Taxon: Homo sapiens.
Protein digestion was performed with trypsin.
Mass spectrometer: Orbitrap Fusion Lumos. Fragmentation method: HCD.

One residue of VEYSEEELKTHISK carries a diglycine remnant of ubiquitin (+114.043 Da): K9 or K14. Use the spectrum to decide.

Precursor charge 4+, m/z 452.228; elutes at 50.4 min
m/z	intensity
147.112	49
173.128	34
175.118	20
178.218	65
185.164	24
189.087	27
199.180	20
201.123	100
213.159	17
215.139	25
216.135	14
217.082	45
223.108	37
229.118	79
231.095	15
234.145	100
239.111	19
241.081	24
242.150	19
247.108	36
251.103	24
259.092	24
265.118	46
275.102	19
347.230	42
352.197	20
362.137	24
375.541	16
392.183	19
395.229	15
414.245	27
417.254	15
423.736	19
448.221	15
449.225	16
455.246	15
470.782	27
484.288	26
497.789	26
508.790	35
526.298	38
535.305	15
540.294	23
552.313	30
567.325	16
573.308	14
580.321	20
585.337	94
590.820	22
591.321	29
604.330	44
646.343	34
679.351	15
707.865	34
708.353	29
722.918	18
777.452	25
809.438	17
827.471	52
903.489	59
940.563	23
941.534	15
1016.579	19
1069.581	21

For y(1) at 147.112, y(2) at 234.145 and y(5) at 585.337, K9 gives a match and placement on K14 gives none. The modified site is K9, giving VEYSEEELK(+114.04)THISK.

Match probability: 0.99
Fragment matches:
* 201.123 = a(2)
* 234.145 = y(2)
* 585.337 = y(5)
* 229.118 = b(2)
* 827.471 = y(6)
* 147.112 = y(1)
* 217.082 = internal SE
* 347.230 = y(3)
* 526.298 = y(8)-H2O^2
* 223.108 = internal YS-CO
* 707.865 = y(11)^2
* 591.321 = y(9)-NH3^2
* 414.245 = y(6)^2
* 189.087 = internal SE-CO
* 470.782 = y(7)^2
* 484.288 = y(4)
* 251.103 = internal YS
* 241.081 = internal EE-H2O
* 259.092 = internal EE
* 940.563 = y(7)
* 590.820 = y(9)-H2O^2
* 352.197 = internal THI
* 392.183 = b(3)
* 567.325 = y(5)-H2O
* 535.305 = y(8)^2
* 216.135 = y(2)-H2O